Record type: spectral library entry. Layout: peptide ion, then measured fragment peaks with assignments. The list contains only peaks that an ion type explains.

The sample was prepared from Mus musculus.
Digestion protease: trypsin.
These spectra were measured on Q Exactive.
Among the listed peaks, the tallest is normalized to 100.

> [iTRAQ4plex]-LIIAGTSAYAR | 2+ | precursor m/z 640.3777
(136.076,24) = Imm-Y,
(145.108,75) = tag ion,
(175.119,47) = y1,
(229.129,10) = y2-NH3,
(230.198,26) = a1,
(235.108,9) = int AY,
(258.193,74) = b1,
(371.277,55) = b2,
(392.193,13) = y3-NH3,
(484.361,23) = b3,
(725.358,51) = y7,
(796.395,100) = y8,
(909.479,92) = y9,
(1022.563,73) = y10
Posterior probability: 99%

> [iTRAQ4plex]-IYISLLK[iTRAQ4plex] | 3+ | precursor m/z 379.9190
(136.076,9) = Imm-Y,
(145.108,35) = tag ion,
(230.198,10) = a1,
(258.193,28) = b1,
(291.215,100) = y1,
(404.299,62) = y2,
(421.256,30) = b2,
(506.345,6) = a3,
(517.384,5) = y3,
(534.341,11) = b3,
(603.362,22) = b4-H2O,
(604.416,3) = y4,
(621.373,5) = b4
Posterior probability: 99%

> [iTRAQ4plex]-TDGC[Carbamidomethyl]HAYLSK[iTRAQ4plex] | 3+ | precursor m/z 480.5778
(110.071,100) = Imm-H,
(136.076,17) = Imm-Y,
(145.109,28) = tag ion,
(246.157,24) = b1,
(291.215,45) = y1,
(358.151,54) = b5^2,
(361.185,10) = b2,
(378.247,92) = y2,
(393.670,19) = b6^2,
(418.206,8) = b3,
(491.332,45) = y3,
(550.242,31) = a4,
(578.237,49) = b4,
(654.396,33) = y4,
(725.433,15) = y5
Posterior probability: 99%